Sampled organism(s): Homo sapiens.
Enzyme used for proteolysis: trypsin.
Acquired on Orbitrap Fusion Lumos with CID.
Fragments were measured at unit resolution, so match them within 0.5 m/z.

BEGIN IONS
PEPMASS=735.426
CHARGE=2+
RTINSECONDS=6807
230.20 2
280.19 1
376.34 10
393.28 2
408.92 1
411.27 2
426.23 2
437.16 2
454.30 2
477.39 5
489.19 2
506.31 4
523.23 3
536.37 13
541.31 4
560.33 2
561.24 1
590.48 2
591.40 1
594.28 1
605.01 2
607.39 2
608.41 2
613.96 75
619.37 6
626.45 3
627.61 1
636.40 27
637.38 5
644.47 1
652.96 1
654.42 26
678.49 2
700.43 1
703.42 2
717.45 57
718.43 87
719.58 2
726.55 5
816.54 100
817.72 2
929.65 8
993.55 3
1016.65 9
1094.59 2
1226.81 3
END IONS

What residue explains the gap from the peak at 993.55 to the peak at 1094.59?
The two peaks differ by 101.04; this matches threonine (T), residue mass 101.05.

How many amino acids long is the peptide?
11 amino acid residues.

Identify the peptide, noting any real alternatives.
NEPLSLPELTK(tmt)
Confidence in the match: 99%

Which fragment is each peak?
376.34  y1+
477.39  y2+
590.48  y3+
816.54  y5+
929.65  y6+
1016.65  y7+
1226.81  y9+
613.96  y9++
678.49  y10++
454.30  b4+
541.31  b5+
654.42  b6+
993.55  b9+
1094.59  b10+
605.01  y9-H2O++
523.23  b5-H2O+
636.40  b6-H2O+
626.45  a6+
726.55  precursor-H2O++
817.72  y5+ isotope

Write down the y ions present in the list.
y1, y2, y3, y5, y6, y7, y9 and y10.

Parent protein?
Gem-associated protein 5 (GEMIN5, Q8TEQ6), residues 1426 to 1436.

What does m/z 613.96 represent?
That's y9++ at m/z 613.96, in other words the last 9 residues (PLSLPELTK), charge 2+.